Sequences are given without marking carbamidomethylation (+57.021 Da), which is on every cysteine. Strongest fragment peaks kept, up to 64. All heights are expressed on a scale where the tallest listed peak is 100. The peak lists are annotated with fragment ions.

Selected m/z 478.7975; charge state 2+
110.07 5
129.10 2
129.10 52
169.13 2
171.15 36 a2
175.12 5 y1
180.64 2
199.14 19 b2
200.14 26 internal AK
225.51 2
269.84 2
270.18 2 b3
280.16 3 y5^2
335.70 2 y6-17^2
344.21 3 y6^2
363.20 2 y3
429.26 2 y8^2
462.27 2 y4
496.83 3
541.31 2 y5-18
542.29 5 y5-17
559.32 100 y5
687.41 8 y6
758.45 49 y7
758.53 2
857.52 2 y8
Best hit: VVAKPVSTR (very strong)
Molecular formula: C42H77N13O12
Monoisotopic mass: 955.5815 Da
Share of listed intensity explained: 79%
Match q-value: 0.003
Measured neutral mass: 955.580 Da

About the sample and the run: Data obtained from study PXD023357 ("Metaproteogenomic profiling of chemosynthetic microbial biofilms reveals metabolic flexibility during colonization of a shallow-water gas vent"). Proteins extracted in Laemmli buffer with DTT, sonication, 95 °C, then urea; SDS-PAGE in-gel tryptic digest; label-free nanoLC-MS/MS on C18 with Q Exactive HF, data-dependent top-20 HCD; X!Tandem search against metagenomes. The sample: organism: microbial mat metagenome (Epsilon- and Gammaproteobacteria); material: filamentous microbial biofilm; setting: shallow-water marine gas vent, about 3 m depth; extract: total protein, Laemmli buffer and urea, in-gel trypsin digest; method: label-free nanoLC-MS/MS, C18, Q Exactive HF, data-dependent acquisition. Digest: trypsin.